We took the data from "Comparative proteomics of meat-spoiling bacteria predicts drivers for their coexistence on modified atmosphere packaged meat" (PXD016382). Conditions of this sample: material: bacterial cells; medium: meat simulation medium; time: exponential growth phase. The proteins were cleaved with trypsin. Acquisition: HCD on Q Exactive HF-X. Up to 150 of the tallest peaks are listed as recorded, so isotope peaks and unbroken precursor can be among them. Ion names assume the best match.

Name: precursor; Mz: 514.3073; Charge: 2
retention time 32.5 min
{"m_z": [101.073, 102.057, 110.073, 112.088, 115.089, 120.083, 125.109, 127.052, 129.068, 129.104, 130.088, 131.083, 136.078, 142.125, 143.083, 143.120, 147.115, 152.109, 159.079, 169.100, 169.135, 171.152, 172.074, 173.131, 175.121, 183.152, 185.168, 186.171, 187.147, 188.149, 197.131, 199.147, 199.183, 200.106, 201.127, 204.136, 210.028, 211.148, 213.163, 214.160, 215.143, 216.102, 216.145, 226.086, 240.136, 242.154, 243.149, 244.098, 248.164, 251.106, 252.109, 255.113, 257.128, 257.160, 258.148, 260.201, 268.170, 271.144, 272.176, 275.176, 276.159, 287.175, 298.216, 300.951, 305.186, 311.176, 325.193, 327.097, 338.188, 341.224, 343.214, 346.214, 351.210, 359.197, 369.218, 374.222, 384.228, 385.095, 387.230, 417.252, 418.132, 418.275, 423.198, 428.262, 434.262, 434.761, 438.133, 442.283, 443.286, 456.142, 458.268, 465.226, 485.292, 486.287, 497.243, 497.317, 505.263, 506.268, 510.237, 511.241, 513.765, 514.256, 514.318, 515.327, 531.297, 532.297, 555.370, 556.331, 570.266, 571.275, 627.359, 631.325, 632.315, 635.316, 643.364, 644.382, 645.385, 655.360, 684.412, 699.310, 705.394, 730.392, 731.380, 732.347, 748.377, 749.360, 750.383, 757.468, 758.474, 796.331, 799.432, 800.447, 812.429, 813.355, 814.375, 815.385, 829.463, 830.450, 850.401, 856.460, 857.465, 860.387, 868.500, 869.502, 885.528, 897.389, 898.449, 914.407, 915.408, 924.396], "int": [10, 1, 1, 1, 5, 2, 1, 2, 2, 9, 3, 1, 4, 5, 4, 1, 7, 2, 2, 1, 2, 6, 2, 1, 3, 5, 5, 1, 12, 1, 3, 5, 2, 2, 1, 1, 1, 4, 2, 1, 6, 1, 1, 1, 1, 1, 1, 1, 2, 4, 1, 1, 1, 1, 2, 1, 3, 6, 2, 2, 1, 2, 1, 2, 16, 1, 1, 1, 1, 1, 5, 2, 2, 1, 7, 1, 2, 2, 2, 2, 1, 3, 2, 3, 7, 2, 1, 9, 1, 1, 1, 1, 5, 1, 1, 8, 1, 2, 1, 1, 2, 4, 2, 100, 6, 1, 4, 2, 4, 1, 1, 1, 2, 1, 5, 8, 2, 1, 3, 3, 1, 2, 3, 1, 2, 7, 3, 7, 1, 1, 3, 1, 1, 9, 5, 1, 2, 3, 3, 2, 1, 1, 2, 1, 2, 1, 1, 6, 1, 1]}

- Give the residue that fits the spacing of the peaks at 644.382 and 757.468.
  Spacing 113.086 -> leucine or isoleucine (L/I), residue mass 113.084.

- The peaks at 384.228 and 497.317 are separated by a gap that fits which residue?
  It works out to 113.089, which fits leucine or isoleucine (L/I) (residue mass 113.084).

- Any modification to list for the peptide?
  No reportable modification.

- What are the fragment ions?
  147.12  y1
275.18  y2
346.21  y3
417.25  y4
531.30  y5
644.38  y6
757.47  y7
885.53  y8
143.08  b2
271.14  b3
384.23  b4
497.32  b5
129.10  y1-H2O
130.09  y1-NH3
258.15  y2-NH3
627.36  y6-NH3
868.50  y8-NH3
115.09  a2
243.15  a3
101.07  imm Q
532.30  y5 isotope
645.39  y6 isotope
758.47  y7 isotope
869.50  y8-NH3 isotope

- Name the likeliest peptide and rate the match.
  AAQLINAAQK [99%]

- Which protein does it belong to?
  Extracellular electron transfer flavoprotein PplA (pplA, A0AAW9K6Z1, Carnobacterium maltaromaticum), residues 286 to 295.

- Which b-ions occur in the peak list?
  b2, b3, b4 and b5.

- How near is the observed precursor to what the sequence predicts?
  The m/z calculates to 514.2984, so the error is +17.4 ppm.